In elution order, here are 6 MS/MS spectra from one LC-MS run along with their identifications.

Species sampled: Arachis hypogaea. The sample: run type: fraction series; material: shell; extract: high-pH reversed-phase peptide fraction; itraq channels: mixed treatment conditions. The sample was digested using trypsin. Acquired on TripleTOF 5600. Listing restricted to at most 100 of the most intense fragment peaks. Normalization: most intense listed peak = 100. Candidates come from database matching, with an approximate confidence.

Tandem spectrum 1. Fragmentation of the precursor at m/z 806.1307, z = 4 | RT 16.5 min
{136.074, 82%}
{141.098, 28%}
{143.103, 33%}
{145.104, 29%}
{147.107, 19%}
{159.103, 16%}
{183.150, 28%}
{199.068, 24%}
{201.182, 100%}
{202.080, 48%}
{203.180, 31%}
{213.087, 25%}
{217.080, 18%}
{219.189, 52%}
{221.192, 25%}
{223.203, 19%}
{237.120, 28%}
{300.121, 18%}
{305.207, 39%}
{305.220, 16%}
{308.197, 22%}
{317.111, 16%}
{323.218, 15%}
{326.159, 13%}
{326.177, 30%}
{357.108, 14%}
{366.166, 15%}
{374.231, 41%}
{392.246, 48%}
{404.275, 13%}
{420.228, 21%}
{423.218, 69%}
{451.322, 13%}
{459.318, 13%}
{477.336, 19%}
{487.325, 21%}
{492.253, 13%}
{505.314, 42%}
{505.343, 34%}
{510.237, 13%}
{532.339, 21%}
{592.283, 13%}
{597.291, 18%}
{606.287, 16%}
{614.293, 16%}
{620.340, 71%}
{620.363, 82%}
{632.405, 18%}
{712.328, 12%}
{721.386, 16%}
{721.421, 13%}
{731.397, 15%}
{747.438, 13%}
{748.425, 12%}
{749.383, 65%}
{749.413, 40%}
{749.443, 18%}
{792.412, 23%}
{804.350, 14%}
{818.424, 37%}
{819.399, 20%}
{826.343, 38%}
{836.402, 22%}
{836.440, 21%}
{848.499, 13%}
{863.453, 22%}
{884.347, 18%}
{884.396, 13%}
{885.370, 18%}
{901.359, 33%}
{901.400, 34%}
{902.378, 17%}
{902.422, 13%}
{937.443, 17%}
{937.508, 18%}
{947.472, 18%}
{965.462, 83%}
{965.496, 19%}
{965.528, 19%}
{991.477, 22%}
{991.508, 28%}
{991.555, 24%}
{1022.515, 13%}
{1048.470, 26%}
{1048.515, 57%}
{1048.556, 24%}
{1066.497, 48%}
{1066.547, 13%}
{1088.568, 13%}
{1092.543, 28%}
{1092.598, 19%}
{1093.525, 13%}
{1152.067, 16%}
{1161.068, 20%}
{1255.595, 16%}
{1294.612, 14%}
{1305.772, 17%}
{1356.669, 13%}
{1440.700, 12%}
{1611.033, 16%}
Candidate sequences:
* [iTRAQ8plex]-SIDESETYTGAAK[iTRAQ8plex]DEDPPIDSSNDG (high)
Formula: C120[13C]14H209N33[15N]2O56
Calculated mass: 3220.4993 Da
Neutral mass: 3220.494 Da
Fragment assignments: b6 (965.462); immonium Y (136.074); b3 (620.363); b7-18 (1048.515); b1 (392.246); b4 (749.413); b5-18 (818.424); y9 (901.400); b2 (505.343); PID internal (326.177); K[iTRAQ8plex]DED internal (792.412); b5 (836.440); b2-18 (487.325); b16^2 (1161.068); a2 (477.336); PPIDSS internal (597.291); y9-17 (884.347); b6-18 (947.472); y16-18^2 (937.443); b16-18^2 (1152.067); SND internal (317.111); b4-18 (731.397); y8 (804.350); b7 (1066.547); b11-18 (1440.700); AK[iTRAQ8plex]DE internal (748.425)

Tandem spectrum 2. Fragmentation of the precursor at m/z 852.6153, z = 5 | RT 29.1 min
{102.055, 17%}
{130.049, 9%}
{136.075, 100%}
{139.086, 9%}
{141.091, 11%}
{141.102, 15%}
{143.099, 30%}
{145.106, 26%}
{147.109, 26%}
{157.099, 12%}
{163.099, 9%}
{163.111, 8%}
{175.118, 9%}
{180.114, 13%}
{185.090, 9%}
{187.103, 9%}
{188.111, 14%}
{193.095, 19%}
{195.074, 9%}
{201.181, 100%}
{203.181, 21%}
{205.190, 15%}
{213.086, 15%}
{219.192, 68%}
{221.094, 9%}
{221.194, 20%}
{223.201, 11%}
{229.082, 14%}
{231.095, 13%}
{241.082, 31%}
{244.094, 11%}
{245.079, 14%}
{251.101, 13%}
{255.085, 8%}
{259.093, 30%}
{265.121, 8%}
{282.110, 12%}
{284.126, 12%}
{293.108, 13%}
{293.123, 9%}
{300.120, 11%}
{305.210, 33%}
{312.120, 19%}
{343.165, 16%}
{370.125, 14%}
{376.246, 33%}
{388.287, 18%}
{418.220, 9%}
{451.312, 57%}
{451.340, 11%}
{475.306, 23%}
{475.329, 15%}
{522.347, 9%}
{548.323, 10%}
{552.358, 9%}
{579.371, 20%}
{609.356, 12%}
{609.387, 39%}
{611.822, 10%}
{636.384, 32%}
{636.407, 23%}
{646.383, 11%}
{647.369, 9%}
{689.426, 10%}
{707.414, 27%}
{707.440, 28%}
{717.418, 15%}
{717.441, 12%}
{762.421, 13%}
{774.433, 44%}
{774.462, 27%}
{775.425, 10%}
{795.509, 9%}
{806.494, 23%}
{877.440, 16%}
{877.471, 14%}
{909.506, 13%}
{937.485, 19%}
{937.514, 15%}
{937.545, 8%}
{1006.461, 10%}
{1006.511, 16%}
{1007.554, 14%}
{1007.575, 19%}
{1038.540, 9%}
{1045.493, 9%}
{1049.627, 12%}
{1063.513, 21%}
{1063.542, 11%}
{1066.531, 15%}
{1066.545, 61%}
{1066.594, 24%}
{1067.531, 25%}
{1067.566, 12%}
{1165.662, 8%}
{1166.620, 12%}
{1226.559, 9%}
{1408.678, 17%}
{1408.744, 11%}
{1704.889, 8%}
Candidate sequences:
* [Acetyl]-GETK[iTRAQ8plex]DEGYEEELLDYEEEDEK[iTRAQ8plex]APDSVGTK[iTRAQ8plex] (high)
Formula: C162[13C]21H284N41[15N]3O71
Calculated mass: 4258.0581 Da
Neutral mass: 4258.040 Da
Fragment assignments: immonium Y (136.075); y1 (451.312); y3 (609.387); tag ion (305.210); b7 (1063.513); b3-18 (312.120); y7 (1007.575); immonium E (102.055); b6 (1006.511); b2 (229.082); b5 (877.471); b4 (762.421); b7-18 (1045.493); y2 (552.358)
Further peaks fit a co-eluting peptide: [iTRAQ8plex]-AVGNAGYEVGADVSGVVAGGAK[iTRAQ8plex], 3+, precursor 852.80. Ions: b4 (646.383); b5 (717.418); y9 (1049.627); b8 (1066.545)

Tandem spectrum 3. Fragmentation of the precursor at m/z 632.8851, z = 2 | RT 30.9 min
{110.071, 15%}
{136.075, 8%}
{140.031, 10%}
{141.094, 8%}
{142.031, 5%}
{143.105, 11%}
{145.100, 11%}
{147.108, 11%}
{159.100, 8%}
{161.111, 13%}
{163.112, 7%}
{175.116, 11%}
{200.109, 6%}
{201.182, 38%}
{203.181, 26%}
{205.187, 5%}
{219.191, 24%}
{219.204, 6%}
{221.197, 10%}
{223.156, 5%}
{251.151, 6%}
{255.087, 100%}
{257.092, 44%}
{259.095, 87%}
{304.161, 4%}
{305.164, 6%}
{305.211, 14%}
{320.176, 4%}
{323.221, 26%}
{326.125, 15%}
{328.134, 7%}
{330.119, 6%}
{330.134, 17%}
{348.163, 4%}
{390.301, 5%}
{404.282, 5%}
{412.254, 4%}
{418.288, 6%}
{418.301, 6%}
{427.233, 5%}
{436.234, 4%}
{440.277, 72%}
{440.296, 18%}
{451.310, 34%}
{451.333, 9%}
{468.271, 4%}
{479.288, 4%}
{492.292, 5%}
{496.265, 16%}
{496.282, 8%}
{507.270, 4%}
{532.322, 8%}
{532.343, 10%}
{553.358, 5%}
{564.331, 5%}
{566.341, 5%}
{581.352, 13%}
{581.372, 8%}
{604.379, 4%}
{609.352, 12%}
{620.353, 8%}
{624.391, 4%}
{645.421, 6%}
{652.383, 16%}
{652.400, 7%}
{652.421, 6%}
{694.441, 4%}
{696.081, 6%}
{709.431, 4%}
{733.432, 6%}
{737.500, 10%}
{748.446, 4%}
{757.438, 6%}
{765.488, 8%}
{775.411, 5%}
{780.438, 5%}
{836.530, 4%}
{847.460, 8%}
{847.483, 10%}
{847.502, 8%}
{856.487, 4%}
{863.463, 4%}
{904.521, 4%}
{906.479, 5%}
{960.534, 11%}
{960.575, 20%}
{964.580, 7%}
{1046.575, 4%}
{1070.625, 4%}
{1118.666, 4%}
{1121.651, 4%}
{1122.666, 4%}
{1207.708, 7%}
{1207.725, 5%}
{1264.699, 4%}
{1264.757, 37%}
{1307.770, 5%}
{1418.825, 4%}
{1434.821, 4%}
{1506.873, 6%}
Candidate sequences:
* [iTRAQ8plex]-LNIQAVFR (high)
Formula: C51[13C]7H97N16[15N]O14
Calculated mass: 1263.7606 Da
Neutral mass: 1263.756 Da
Fragment assignments: tag ion (305.211); y1 (175.116); y7 (847.483); b2 (532.343); y5 (620.353); y2-17 (305.164); b1 (418.301); y6 (733.432); b3 (645.421); a1 (390.301); y4 (492.292)

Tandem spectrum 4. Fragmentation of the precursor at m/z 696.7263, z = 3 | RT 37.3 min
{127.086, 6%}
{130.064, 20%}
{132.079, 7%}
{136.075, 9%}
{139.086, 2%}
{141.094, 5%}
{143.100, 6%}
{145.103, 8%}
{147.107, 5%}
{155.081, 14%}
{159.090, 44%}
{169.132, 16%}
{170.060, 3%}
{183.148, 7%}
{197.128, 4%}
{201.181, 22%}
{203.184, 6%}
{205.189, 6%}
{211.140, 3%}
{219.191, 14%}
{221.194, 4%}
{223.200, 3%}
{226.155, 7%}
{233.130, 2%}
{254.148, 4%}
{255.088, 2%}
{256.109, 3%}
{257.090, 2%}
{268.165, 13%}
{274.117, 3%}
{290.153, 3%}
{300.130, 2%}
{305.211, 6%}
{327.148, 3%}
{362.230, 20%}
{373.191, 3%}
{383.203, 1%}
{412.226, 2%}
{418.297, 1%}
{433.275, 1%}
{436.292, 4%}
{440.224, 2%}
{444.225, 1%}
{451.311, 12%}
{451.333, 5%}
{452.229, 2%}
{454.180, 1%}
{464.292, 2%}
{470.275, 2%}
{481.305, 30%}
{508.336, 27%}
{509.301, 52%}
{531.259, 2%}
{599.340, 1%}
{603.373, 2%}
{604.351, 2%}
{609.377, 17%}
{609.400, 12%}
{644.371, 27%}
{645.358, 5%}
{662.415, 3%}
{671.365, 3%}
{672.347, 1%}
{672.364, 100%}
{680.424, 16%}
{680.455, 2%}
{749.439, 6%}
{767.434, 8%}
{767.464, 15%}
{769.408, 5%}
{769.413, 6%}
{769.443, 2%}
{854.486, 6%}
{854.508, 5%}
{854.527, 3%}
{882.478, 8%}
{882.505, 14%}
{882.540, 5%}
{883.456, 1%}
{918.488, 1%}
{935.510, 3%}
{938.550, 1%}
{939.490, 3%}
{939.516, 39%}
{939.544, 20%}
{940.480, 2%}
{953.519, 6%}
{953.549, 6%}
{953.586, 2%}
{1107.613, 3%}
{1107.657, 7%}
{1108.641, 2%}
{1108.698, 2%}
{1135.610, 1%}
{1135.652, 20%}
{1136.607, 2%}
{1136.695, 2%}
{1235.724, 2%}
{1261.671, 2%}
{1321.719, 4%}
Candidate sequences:
* [iTRAQ8plex]-GFYPLGPVWSATGK[iTRAQ8plex] (very high)
Formula: C86[13C]14H150N22[15N]2O24
Calculated mass: 2087.1665 Da
Neutral mass: 2087.157 Da
Fragment assignments: b3 (672.364); b2 (509.301); immonium W (159.090); b6 (939.516); a2 (481.305); y2 (508.336); a3 (644.371); b1 (362.230); b8 (1135.652); y3 (609.377); y4 (680.424); PV-28 internal (169.132); y5 (767.464); GP internal (155.081); b5 (882.505); PLG internal (268.165); y1 (451.311); immonium Y (136.075); tag ion (305.211); y5-18 (749.439); y6 (953.549); b4 (769.413); GP-28 internal (127.086); a5 (854.508); b9 (1321.719); GPV internal (254.148); PV internal (197.128); y6-18 (935.510); y4-18 (662.415); WS-18 internal (256.109); WS internal (274.117); GPVW internal (440.224); VWSA internal (444.225)

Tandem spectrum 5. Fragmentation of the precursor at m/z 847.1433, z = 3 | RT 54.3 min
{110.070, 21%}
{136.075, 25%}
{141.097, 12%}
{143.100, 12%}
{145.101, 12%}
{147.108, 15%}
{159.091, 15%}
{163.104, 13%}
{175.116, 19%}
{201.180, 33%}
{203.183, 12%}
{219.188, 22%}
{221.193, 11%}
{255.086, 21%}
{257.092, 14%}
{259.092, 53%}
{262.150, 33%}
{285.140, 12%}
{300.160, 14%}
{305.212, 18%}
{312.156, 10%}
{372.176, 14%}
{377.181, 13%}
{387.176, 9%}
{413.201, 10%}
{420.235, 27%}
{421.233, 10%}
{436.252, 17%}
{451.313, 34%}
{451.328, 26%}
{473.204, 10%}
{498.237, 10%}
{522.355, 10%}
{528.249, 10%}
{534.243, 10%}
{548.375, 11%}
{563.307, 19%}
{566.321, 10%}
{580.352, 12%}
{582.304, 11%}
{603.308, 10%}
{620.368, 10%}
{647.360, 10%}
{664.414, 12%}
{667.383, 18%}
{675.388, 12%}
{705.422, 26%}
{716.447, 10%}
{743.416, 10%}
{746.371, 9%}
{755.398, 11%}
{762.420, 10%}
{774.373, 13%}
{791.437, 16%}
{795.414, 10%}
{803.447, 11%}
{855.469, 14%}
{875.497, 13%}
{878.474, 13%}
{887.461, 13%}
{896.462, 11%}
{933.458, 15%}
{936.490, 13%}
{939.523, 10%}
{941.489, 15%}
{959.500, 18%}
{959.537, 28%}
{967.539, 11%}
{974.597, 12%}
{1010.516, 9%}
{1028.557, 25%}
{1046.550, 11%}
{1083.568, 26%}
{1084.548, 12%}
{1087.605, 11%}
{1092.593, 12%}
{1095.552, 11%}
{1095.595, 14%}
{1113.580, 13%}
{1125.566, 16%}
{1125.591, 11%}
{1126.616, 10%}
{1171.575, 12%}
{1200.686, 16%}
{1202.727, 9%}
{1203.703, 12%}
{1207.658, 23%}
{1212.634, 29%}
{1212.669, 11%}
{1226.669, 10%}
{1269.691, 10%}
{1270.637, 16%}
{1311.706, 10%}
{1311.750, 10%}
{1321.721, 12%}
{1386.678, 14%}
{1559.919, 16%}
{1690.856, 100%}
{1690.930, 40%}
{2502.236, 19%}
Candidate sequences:
* [iTRAQ8plex]-ELQSIVLDHLQPAAEVIGFR (high)
Formula: C108[13C]7H187N30[15N]O33
Calculated mass: 2538.4113 Da
Neutral mass: 2538.408 Da
Fragment assignments: y9 (959.537); immonium H (110.070); y1 (175.116); tag ion (305.212); y11 (1200.686); y7 (791.437); b5 (875.497); b3 (675.388); b6 (974.597); b9-18 (1321.721); y10 (1087.605); b4 (762.420)

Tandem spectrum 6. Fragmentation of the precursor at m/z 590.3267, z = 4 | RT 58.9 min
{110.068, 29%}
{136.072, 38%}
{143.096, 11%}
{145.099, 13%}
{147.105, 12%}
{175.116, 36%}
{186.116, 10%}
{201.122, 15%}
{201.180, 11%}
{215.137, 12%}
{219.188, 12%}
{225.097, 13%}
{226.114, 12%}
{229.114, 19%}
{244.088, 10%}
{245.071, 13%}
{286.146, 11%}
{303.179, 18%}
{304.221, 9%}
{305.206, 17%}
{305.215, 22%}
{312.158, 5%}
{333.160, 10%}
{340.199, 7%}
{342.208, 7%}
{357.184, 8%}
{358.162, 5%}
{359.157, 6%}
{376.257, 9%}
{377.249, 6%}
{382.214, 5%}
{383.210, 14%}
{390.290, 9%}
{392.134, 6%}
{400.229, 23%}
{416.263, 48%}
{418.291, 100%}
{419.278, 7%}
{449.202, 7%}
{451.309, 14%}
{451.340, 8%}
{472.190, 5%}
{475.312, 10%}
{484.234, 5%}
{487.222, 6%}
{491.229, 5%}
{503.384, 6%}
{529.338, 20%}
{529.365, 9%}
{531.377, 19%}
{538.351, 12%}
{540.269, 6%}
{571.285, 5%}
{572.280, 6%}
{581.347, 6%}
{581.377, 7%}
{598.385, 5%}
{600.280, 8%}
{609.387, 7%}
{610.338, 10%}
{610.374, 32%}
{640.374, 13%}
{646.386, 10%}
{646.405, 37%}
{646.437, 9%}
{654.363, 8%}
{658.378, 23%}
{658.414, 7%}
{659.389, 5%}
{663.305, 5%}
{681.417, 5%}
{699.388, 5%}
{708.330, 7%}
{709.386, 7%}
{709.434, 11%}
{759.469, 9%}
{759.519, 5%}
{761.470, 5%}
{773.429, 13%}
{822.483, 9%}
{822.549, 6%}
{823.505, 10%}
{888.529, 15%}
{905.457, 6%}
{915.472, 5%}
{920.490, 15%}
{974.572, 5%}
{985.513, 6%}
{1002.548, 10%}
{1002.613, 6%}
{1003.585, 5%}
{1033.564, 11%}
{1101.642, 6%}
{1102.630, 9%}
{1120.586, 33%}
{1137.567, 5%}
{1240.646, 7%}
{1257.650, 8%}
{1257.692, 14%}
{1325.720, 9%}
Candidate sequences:
* [iTRAQ8plex]-LLDLENVHSLFDELIQR (very high)
Formula: C99[13C]7H172N27[15N]O32
Calculated mass: 2357.2898 Da
Neutral mass: 2357.278 Da
Fragment assignments: b1 (418.291); y3 (416.263); b3 (646.405); y1 (175.116); y9 (1120.586); immonium H (110.068); y5 (658.378); y4 (529.338); b2 (531.377); y2 (303.179); y7 (920.490); b5 (888.529); y6 (773.429); y5-18 (640.374); y2-17 (286.146); y8 (1033.564); b9 (1325.720); b9-18^2 (654.363); y10 (1257.650); y10-17 (1240.646); a2 (503.384); y15-18^2 (905.457); b7 (1101.642); b13^2 (915.472)